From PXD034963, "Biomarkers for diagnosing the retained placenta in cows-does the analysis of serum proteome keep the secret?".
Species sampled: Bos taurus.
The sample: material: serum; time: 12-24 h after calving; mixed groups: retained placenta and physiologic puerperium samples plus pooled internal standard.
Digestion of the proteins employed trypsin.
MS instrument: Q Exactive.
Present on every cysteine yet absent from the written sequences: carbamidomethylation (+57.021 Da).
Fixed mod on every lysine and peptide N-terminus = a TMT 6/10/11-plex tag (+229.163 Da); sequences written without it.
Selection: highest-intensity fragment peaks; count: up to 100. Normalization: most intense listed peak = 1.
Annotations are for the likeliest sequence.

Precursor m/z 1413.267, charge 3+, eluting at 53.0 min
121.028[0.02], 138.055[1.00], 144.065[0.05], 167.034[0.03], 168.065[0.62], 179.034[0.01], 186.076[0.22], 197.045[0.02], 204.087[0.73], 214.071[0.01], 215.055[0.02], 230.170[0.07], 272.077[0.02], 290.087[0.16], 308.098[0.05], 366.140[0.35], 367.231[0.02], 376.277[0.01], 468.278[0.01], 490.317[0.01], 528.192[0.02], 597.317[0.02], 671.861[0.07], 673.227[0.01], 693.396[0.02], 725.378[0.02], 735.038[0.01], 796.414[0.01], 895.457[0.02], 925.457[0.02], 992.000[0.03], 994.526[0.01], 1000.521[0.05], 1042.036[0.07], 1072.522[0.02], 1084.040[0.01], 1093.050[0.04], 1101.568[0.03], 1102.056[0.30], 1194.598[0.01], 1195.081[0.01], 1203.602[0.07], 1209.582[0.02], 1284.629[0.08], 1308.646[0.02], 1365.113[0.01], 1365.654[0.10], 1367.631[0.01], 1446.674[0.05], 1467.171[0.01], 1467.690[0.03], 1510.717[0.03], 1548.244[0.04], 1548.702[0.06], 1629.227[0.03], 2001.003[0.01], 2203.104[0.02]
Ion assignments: 138.055 [HexNAc fragment], 144.065 [HexNAc fragment], 168.065 [HexNAc-2H2O], 186.076 [HexNAc-H2O], 204.087 [HexNAc], 230.170 [tag ion], 290.087 [NeuGc-H2O], 308.098 [NeuGc], 366.140 [HexHexNAc], 367.231 [b1], 376.277 [y1], 468.278 [b2], 490.317 [y2], 528.192 [Hex2HexNAc], 597.317 [b3], 725.378 [b4], 735.038 [Y1^3], 796.414 [b5], 925.457 [b6], 1000.521 [Y0^2], 1072.522 [b7], 1102.056 [Y1^2], 1203.602 [Y2^2], 1209.582 [b8], 1284.629 [Y3^2], 1308.646 [b9], 1365.654 [Y4^2], 1446.674 [Y5^2], 1510.717 [b11], 2203.104 [Y1]
Possible identities:
1. HTEQAEFHVSDN[Glycan:HexNAc4Hex5NeuGc2]K with an M+1 precursor	probable, 90%
Modified residues: an N-glycan of composition HexNAc4Hex5NeuGc2 on N12
Molecular formula: C165[13C]8H272N28[15N]2O91
Calculated monoisotopic mass: 4235.7788 Da
Matched intensity: 86%
Bond coverage: 11 of 12
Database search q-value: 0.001
Residues whose order the peaks leave open: S10-D11